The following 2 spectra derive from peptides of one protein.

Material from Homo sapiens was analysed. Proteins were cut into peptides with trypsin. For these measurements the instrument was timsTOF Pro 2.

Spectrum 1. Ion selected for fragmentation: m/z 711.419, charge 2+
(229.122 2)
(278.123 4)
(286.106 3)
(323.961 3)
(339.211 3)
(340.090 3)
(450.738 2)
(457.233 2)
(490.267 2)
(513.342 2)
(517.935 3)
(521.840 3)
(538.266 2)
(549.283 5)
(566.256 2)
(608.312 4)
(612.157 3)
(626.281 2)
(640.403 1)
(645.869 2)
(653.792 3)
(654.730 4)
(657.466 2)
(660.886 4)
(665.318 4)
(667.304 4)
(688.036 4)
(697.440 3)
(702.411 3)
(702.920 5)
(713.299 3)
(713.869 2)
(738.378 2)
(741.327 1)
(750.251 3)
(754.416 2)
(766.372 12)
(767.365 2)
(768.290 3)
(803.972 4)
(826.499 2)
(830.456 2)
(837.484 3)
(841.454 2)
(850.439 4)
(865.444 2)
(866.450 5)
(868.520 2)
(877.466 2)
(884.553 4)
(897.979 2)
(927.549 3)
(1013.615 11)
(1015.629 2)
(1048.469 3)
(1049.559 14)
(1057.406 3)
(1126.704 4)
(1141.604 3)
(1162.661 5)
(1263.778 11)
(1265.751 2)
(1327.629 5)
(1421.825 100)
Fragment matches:
* 1013.615 = y9
* 1126.704 = y10 +L
* 1263.778 = y11 +H
* 660.886 = y12++ +G
* 538.266 = b5
* 667.304 = b6 +E
* 766.372 = b7 +V
* 865.444 = b8 +V
* 1049.559 = b10 +LA
* 1162.661 = b11 +L
* 278.123 = b3-H2O
* 738.378 = a7
* 702.411 = precursor-H2O++
* 702.920 = precursor-NH3++
Match: TGHLEEVVLALLK
Chance of being right: 0.99

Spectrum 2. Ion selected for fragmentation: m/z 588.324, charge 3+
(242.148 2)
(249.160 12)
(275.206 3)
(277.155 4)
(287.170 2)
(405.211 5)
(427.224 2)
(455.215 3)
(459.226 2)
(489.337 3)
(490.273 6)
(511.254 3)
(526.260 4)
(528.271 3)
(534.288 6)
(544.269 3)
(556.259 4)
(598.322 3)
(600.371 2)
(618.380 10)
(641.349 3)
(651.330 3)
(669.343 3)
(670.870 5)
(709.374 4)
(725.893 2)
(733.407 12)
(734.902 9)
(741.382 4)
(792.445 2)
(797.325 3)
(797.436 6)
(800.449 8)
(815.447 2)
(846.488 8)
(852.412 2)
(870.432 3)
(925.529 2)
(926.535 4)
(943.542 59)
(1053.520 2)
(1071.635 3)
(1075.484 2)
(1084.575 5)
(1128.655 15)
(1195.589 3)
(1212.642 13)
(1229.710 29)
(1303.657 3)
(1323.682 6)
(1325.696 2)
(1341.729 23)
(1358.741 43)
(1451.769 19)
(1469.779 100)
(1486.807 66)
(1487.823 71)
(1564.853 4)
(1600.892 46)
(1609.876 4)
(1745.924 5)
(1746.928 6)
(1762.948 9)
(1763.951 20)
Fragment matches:
* 275.206 = y2 +KK
* 489.337 = y4 +TL
* 618.380 = y5 +E
* 733.407 = y6 +D
* 846.488 = y7 +L
* 943.542 = y8 +P
* 1071.635 = y9 +K
* 1128.655 = y10 +G
* 1229.710 = y11 +T
* 1358.741 = y12 +E
* 1486.807 = y13 +Q
* 800.449 = y14++ +L
* 277.155 = b2 +YL
* 405.211 = b3 +Q
* 600.371 = y5-H2O
* 925.529 = y8-H2O
* 1341.729 = y12-NH3
* 670.870 = y12-H2O++
* 1469.779 = y13-NH3
* 734.902 = y13-H2O++
* 249.160 = a2
* 1762.948 = precursor
* 242.148 = LQ internal
* 287.170 = TGK internal
* 455.215 = PLDE internal
* 556.259 = PLDET internal
* 669.343 = PLDETL internal
* 1487.823 = y13 13C
Match: YLQETGKPLDETLKK
Chance of being right: 0.99

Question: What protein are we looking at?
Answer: Annexin A1 (ANXA1, P04083).

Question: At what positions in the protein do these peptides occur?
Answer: YLQETGKPLDETLKK (84-98), TGHLEEVVLALLK (101-113).

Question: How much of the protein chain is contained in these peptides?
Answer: The peptides include 28 of the 346 residues of the protein (8%).